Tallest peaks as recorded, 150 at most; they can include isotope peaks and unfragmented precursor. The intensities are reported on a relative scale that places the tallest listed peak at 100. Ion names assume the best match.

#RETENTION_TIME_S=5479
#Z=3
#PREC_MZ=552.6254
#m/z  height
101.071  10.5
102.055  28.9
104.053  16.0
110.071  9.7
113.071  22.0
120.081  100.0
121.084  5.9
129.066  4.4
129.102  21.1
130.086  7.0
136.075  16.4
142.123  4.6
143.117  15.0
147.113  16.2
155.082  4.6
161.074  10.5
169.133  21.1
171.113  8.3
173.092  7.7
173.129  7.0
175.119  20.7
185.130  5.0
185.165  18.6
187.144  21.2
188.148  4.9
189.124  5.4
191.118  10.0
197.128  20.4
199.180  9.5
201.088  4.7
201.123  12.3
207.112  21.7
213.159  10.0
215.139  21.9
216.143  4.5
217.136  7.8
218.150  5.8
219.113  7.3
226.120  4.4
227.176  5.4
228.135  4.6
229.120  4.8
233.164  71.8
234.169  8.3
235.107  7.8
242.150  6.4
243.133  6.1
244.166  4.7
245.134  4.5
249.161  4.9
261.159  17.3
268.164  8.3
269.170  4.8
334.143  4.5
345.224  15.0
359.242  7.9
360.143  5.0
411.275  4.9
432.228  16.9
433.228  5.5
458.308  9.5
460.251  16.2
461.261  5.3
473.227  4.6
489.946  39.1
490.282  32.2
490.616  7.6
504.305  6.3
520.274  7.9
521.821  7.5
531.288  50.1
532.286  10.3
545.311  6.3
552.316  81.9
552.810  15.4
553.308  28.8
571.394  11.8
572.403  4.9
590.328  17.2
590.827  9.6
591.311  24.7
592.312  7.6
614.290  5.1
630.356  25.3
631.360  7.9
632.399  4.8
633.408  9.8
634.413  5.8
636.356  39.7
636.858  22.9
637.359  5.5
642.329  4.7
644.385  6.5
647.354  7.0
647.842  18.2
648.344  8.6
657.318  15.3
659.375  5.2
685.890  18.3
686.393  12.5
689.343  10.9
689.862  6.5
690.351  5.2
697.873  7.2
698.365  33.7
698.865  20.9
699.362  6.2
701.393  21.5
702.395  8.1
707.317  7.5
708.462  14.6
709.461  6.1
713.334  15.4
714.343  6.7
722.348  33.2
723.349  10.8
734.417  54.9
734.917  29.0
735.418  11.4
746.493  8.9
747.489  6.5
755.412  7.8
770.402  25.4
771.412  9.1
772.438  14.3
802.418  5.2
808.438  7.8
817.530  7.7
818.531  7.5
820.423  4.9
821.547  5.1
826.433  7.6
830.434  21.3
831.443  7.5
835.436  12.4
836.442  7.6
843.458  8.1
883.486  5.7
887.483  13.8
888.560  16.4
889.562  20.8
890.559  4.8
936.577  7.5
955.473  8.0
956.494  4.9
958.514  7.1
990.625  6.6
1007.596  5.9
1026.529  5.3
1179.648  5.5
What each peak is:
531.288 y5
102.055 imm(E)
630.356 y6
701.393 y7
830.434 y8
175.119 y1
185.165 a2
460.251 y4
345.224 y3
101.071 imm(Q)
213.159 b2
702.395 y7 13C
955.473 b9
631.360 y6 13C
826.433 b8
831.443 y8 13C
Ranking:
* VIGQDEAIEAVADAVR (99%)
Chemical formula: C70H118N20O26
Calculated mass: 1654.8526 Da
Backbone bonds with an ion: 8 of 15
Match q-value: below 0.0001
Stretches of unproven order: V1-I2, G3-I8, A14-V15

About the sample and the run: The protein sample was treated with trypsin for digestion. Spectra were acquired by HCD fragmentation; the instrument was Orbitrap Exploris 480.